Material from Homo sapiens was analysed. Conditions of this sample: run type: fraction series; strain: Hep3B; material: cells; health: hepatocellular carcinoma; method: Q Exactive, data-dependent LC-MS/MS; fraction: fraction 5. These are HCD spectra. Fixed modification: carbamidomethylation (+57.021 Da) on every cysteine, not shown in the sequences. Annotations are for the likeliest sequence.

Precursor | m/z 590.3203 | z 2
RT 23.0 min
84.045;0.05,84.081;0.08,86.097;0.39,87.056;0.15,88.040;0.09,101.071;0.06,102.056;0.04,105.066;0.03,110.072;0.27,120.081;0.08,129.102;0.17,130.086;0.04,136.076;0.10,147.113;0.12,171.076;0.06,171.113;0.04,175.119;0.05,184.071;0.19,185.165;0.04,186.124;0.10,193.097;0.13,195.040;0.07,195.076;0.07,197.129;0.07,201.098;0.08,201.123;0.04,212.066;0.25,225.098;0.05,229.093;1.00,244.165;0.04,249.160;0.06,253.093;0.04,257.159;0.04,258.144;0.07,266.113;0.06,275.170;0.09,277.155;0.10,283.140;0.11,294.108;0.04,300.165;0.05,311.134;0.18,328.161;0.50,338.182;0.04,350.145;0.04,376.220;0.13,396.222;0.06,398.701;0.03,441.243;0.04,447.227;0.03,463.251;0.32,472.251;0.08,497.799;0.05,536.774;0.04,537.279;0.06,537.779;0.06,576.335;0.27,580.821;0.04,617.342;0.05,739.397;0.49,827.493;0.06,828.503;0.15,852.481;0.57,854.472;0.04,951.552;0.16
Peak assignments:
| m/z | ion |
|---|---|
| 84.045 | immonium Q-17 |
| 84.081 | immonium K-17 |
| 86.097 | immonium L/I |
| 87.056 | a_1 |
| 101.071 | immonium Q |
| 129.102 | y_1-18 |
| 130.086 | y_1-17 |
| 136.076 | immonium Y |
| 147.113 | y_1 |
| 201.098 | a_2 |
| 201.123 | int IS |
| 212.066 | b_2-17 |
| 229.093 | b_2 |
| 249.160 | int LY-28 |
| 257.159 | y_2-18 |
| 258.144 | y_2-17 |
| 275.170 | y_2 |
| 277.155 | int LY |
| 300.165 | a_3 |
| 311.134 | b_3-17 |
| 328.161 | b_3 |
| 376.220 | y_3 |
| 441.243 | b_4 |
| 463.251 | y_4 |
| 576.335 | y_5 |
| 739.397 | y_6 |
| 852.481 | y_7 |
| 951.552 | y_8 |
Proposed peptide: NNVLYISTQK [secure]
Chemical formula: C52H86N14O17 | Mass error: -3.0 ppm | Measured neutral mass: 1178.626 Da | Stretches of unproven order: none